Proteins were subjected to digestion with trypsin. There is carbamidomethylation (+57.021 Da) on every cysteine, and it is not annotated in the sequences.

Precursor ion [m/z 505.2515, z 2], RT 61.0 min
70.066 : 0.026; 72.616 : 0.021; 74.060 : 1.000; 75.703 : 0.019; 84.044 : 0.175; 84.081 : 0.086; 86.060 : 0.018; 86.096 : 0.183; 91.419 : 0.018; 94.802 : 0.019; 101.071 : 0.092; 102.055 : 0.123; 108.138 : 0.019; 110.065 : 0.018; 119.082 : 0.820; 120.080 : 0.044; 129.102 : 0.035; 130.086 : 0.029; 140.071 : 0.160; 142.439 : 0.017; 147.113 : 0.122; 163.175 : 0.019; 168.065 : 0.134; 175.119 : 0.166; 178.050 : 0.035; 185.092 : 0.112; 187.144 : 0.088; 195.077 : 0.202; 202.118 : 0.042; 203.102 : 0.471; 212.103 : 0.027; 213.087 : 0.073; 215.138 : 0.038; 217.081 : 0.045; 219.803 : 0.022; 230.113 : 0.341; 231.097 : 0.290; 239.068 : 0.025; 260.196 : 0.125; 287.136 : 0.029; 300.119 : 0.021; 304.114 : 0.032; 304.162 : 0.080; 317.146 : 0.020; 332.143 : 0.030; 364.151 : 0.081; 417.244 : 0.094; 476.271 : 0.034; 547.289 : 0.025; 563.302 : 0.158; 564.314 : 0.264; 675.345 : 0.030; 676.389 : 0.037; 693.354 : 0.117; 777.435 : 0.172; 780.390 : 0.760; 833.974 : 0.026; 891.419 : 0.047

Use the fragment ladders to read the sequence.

The neutral mass of the precursor (m/z 505.2515, 2+) is 1008.488 Da.

The y ions, taken from the C-terminus, build up from water plus a proton (19.018):
y1 175.119: +156.101 = R
y2 304.162: +129.043 = E
y3 417.244: +113.082 = L/I
y4 564.314: +147.070 = F
y5 693.354: +129.040 = E
y6 780.390: +87.036 = S
From the final y ion to the whole peptide (MH+): 229.11 = a gap (could be Q + T, in either order)

The b ions, taken from the N-terminus, build up from a proton (1.007):
b2 230.113: +229.106 = a gap (could be Q + T, in either order)
b3 317.146: +87.033 = S

Result: {229.106}SEFLER, incomplete where a mass is shown. L = Leu or Ile.

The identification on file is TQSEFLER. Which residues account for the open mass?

TQ weighs 229.106, for the gap of 229.106.
Total: 1008.488 Da calculated, 1008.488 Da from the precursor.

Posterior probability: 99%
Identified fragments: 175.119 (y1 +R) | 304.162 (y2 +E) | 417.244 (y3 +L) | 564.314 (y4 +F) | 693.354 (y5 +E) | 780.390 (y6 +S) | 230.113 (b2 +TQ) | 317.146 (b3 +S) | 287.136 (y2-NH3) | 547.289 (y4-NH3) | 675.345 (y5-H2O) | 891.419 (y7-NH3) | 212.103 (b2-H2O) | 213.087 (b2-NH3) | 300.119 (b3-NH3) | 74.060 (a1) | 202.118 (a2) | 217.081 (internal SE) | 364.151 (internal SEF) | 84.044 (immonium E-H2O) | 86.096 (immonium L/I) | 101.071 (immonium Q) | 102.055 (immonium E) | 120.080 (immonium F)
Further peaks fit a co-eluting peptide: TETLSSELK, charge 2, m/z 504.27; its peaks: 147.113 (y1) | 231.097 (b2) | 260.196 (y2) | 332.143 (b3) | 476.271 (y4) | 563.302 (y5) | 676.389 (y6) | 777.435 (y7)